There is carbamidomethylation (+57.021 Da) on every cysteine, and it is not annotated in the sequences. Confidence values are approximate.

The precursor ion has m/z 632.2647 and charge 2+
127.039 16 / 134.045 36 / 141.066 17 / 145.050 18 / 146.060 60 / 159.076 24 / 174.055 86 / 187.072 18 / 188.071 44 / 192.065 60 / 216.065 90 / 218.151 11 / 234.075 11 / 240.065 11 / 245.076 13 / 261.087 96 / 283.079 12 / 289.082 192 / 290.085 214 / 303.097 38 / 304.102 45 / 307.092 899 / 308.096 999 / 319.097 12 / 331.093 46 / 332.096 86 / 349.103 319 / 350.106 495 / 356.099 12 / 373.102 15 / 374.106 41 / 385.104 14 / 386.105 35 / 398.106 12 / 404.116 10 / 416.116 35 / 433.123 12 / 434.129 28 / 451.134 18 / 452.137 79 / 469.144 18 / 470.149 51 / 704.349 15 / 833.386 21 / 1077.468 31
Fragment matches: 218.151 [y2], 704.349 [y6], 833.386 [y7], 1077.468 [y9], 187.072 [b2], 159.076 [a2]
Leading candidate: GEDEEEEEVAK [55%] or none of these [45%]

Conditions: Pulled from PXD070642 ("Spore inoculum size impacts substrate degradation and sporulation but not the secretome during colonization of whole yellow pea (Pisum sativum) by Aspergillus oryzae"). The study covers Lathyrus oleraceus and Aspergillus oryzae RIB40. Experimental condition: material: aqueous extract of colonized pea; time: 7 days; medium: whole yellow pea (solid-state fermentation). Proteins were digested with trypsin. The instrument was Orbitrap Exploris 480.